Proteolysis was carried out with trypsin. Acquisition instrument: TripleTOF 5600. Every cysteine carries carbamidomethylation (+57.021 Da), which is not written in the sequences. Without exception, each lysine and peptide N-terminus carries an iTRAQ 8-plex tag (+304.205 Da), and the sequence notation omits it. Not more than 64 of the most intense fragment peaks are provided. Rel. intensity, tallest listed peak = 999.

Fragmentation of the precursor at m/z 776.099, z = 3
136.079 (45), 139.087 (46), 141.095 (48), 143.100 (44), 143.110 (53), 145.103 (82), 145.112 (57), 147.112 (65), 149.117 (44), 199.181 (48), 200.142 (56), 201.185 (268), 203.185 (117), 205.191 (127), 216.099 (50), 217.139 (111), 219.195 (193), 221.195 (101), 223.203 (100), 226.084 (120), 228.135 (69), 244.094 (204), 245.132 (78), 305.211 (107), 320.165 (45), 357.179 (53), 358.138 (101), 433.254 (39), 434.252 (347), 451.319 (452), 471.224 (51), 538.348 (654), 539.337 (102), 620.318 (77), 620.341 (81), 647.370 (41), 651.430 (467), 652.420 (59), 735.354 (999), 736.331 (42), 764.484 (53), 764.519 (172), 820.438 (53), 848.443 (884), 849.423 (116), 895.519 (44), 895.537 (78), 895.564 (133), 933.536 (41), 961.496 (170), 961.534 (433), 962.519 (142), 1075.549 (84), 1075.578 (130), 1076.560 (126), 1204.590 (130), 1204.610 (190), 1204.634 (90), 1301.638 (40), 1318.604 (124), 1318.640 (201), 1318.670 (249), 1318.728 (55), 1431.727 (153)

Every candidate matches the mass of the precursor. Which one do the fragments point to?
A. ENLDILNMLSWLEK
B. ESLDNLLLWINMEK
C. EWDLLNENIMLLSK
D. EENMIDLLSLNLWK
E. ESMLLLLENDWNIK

C.

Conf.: 99%
Assignments:
int NE-CO	216.099
int NE-H2O	226.084
int LN	228.135
int NE	244.094
int IM	245.132
intact tag	305.211
int LNE	357.179
int NEN	358.138
b1	434.252
y1	451.319
y2	538.348
b2	620.341
y3	651.430
b3	735.354
y4	764.519
b4	848.443
y5	895.564
a5	933.536
b5	961.534
b6	1075.578
b7	1204.610
b8-NH3	1301.638
b8	1318.670
b9	1431.727